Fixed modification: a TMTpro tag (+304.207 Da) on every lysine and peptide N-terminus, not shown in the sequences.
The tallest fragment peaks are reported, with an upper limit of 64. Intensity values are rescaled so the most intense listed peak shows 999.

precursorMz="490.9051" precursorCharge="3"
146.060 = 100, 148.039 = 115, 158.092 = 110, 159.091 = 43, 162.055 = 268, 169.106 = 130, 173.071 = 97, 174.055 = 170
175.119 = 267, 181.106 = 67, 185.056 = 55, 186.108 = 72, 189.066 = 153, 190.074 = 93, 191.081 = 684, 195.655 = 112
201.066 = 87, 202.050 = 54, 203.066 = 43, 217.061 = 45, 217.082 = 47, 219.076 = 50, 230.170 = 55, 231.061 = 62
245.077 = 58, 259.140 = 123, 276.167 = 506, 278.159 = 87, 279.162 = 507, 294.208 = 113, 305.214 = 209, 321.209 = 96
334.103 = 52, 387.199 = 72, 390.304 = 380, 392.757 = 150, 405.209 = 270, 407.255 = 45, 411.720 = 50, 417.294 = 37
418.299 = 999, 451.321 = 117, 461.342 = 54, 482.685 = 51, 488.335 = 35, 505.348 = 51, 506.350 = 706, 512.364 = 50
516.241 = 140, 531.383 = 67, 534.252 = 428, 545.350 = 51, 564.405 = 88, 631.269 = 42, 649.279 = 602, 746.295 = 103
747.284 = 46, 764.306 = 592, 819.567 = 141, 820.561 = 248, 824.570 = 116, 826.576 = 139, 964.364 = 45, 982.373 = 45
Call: IAW(+31.99)DDEETR
Est. probability: 0.90
Calculated monoisotopic mass: 1469.6959 Da
Precursor error: -1.6 ppm
Share of listed intensity explained: 50%
Backbone bonds with an ion: 8 of 8
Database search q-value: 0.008
Protein: Propionyl-CoA carboxylase alpha chain, mitochondrial (Pcca, Q91ZA3)
Residues whose order the peaks leave open: none
Ions assigned:
- 418.30: b1
- 649.28: y5
- 764.31: y6
- 276.17: y2
- 534.25: y4
- 390.30: a1
- 405.21: y3
- 175.12: y1
- 305.21: intact tag
- 516.24: y4-H2O
- 259.14: y2-NH3
- 158.09: y1-NH3
- 746.30: y6-H2O
- 387.20: y3-H2O
- 231.06: DD internal
- 245.08: DE internal
- 461.34: a2
- 334.10: W(+31.99)D internal
- 482.69: y7-H2O^2
- 217.08: DE-CO internal
- 747.28: y6-NH3
- 982.37: y7
- 964.36: y7-H2O
- 159.09: imm. W
- 203.07: DD-CO internal
- 631.27: y5-H2O

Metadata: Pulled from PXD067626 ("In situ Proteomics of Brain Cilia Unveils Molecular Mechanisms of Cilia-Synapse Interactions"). The sample was obtained from Mus musculus. Recorded for this sample: extract: streptavidin-enriched biotinylated proteins; fraction: fraction 2. Protease used: trypsin. How were the ions fragmented? By HCD.